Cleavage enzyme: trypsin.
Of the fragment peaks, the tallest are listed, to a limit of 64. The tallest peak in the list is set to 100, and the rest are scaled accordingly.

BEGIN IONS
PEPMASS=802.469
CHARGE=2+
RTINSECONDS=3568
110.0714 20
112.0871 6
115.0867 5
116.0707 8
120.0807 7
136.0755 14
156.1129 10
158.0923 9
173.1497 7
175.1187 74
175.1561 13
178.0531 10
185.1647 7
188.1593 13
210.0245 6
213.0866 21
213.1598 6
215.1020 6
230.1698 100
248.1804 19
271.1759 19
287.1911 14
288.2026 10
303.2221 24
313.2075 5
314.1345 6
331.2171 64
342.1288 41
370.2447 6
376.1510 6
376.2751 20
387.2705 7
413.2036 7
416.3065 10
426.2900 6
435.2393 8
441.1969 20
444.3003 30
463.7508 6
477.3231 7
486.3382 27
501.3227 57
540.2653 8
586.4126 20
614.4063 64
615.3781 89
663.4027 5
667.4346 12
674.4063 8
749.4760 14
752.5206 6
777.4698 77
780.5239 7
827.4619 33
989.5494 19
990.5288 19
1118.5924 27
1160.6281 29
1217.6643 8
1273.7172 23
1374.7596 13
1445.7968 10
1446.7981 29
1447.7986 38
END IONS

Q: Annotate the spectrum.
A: y1 +R = 175.1187 | y2 +L = 288.2026 | y3 +V = 387.2705 | y4 +V = 486.3382 | y5 +E = 615.3781 | y7 +PD = 827.4619 | y8 +Y = 990.5288 | y10 +GL = 1160.6281 | y11 +L = 1273.7172 | b1 +[+229.1629]-T = 331.2171 | b2 +L = 444.3003 | b3 +G = 501.3227 | b4 +L = 614.4063 | b5 +Y = 777.4698 | b7 +PD = 989.5494 | b8 +E = 1118.5924 | b9 +V = 1217.6643 | y1-NH3 = 158.0923 | y2-NH3 = 271.1759 | y3-NH3 = 370.2447 | b2-H2O = 426.2900 | a1 = 303.2221 | a2 = 416.3065 | a4 = 586.4126 | a5 = 749.4760 | VL-CO internal = 185.1647 | PD internal = 213.0866 | VL internal = 213.1598 | PDE internal = 342.1288 | YPD internal = 376.1510 | PDEV internal = 441.1969 | PDEVV internal = 540.2653 | imm(R-NH3) = 112.0871 | imm(Y) = 136.0755 | whole tag = 230.1698

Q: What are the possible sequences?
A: [+229.1629]-TLGLYPDEVVLR
Assignment confidence: very high, 99%
Alternatives: none found